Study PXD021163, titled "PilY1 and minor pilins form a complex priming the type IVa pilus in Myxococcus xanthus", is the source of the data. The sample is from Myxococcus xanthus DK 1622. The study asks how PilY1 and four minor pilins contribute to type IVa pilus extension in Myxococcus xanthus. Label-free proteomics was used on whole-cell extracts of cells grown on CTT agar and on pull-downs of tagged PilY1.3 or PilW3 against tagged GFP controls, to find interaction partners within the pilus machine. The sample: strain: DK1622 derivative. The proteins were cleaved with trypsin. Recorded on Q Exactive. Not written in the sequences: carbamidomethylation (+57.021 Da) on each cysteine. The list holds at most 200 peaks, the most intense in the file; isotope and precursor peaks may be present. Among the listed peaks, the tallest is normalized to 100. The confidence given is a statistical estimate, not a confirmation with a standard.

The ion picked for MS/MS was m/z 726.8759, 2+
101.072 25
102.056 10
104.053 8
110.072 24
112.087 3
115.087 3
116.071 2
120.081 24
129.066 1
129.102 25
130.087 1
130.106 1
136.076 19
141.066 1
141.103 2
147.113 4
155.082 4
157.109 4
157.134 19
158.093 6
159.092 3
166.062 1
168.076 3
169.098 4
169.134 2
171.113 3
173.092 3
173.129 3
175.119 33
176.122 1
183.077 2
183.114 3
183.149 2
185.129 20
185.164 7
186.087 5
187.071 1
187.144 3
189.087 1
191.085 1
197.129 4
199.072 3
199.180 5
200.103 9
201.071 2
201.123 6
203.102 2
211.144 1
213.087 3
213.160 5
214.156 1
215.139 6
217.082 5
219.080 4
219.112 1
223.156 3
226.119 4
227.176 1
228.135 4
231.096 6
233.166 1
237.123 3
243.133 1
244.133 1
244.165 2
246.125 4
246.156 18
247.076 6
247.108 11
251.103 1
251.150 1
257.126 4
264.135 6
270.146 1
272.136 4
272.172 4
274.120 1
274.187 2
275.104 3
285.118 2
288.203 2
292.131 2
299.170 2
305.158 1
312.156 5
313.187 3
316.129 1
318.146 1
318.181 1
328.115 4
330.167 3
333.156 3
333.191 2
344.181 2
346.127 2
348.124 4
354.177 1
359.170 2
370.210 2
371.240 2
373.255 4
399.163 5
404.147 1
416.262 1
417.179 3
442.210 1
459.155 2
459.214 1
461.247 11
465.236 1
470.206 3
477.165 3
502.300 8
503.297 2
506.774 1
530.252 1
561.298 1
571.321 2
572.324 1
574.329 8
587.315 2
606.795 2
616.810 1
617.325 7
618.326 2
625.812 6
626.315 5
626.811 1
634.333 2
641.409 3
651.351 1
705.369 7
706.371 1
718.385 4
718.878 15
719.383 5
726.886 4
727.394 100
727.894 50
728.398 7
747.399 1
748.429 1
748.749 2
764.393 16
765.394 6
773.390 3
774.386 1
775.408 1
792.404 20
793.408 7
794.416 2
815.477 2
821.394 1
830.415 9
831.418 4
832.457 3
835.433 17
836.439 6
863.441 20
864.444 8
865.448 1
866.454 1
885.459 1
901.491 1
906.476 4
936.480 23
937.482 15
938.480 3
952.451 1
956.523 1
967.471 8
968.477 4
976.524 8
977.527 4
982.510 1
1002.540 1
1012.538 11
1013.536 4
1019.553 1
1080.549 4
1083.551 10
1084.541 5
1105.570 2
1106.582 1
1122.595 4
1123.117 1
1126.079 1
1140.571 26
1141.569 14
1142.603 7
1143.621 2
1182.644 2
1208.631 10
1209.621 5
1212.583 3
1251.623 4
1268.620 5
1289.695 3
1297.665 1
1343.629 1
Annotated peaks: 175.119 is y1, 274.187 is y2, 373.255 is y3, 502.300 is y4, 617.325 is y5, 764.393 is y6, 835.433 is y7, 936.480 is y8, 1083.551 is y9, 1140.571 is y10, 1268.620 is y11, 185.129 is b2, 313.187 is b3, 370.210 is b4, 157.109 is y1-H2O, 158.093 is y1-NH3, 625.812 is y11-H2O++, 157.134 is a2, 257.126 is int AQG, 333.156 is int QGF, 101.072 is Imm-Q, 102.056 is Imm-E, 112.087 is Imm-R-NH3, 120.081 is Imm-F, 176.122 is y1 iso1, 618.326 is y5 iso1, 626.315 is y11-H2O++ iso1, 626.811 is y11-H2O++ iso2, 765.394 is y6 iso1, 836.439 is y7 iso1, 937.482 is y8 iso1, 938.480 is y8 iso2, 1141.569 is y10 iso1
Putative IDs: {"LAQGFTAFDEVVR": "99%"}
Mods: none
Calculated monoisotopic mass: 1451.7409 Da
Mass error: -2.5 ppm
Matched intensity: 30%
Bond coverage: 11 of 12
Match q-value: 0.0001
Source protein: Type II/IV secretion system protein (MXAN_2658, Q1D8Z6)
Position in protein: 599-611
Neutral mass: 1451.737 Da
Residues whose order the peaks leave open: L1-A2
Likely also present: QYEYSSLVQIHGWSEVPR, 3+, precursor 726.69. Ions: 272.172 is y2, 292.131 is b2, 371.240 is y3, 587.315 is y5, 773.390 is y6, 830.415 is y7, 967.471 is y8